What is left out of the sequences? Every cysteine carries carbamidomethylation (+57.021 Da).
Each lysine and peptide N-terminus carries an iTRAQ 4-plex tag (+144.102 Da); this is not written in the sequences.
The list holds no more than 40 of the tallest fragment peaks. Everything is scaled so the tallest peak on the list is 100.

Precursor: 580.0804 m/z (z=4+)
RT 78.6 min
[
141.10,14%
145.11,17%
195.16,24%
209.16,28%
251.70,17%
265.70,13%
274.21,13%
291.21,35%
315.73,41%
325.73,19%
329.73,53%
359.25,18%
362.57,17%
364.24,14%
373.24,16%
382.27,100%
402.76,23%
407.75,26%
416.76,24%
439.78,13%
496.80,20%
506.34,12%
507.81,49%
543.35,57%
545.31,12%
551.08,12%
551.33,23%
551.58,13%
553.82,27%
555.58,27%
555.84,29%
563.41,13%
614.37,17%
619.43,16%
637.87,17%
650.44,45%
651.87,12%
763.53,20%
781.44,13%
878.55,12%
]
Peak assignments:
mz,ion
291.21,y1
563.41,y2
650.44,y3
325.73,y3^2+
763.53,y4
382.27,y4^2+
878.55,y5
439.78,y5^2+
496.80,y6^2+
553.82,y7^2+
209.16,b1^2+
265.70,b2^2+
329.73,b3^2+
373.24,b4^2+
416.76,b5^2+
545.31,y7-NH3^2+
637.87,y9-H3PO4^2+
781.44,y12-H3PO4^2+
364.24,b4-H2O^2+
407.75,b5-H2O^2+
507.81,b7-H3PO4^2+
614.37,b9-H3PO4^2+
555.58,p-H3PO4^4+
145.11,whole tag
555.84,p-H3PO4^4+ iso1
ID: KIQSSLS[+79.9663]VNNDISKK
Chance of being right: 0.75
Could also be: KIQS[+79.9663]SLSVNNDISKK (prob. 0.10); KIQSS[+79.9663]LSVNNDISKK (prob. 0.10)
Localization is not certain.
Protein: MyoD family inhibitor domain-containing protein (Mdfic, Q8BX65); Organism: Mus musculus; Neutral mass: 2316.292 Da

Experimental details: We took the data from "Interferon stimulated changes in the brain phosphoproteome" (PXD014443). The sample material stems from Mus musculus. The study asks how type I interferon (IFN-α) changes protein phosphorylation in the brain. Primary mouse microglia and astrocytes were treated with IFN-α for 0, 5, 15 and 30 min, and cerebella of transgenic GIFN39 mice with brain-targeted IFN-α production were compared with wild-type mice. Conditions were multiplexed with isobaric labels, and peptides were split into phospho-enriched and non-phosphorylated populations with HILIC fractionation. Conditions of this sample: material: primary astrocytes; extract: singly phosphorylated peptides; fraction: 2. The digesting enzyme was trypsin. The instrument in this experiment was Q Exactive.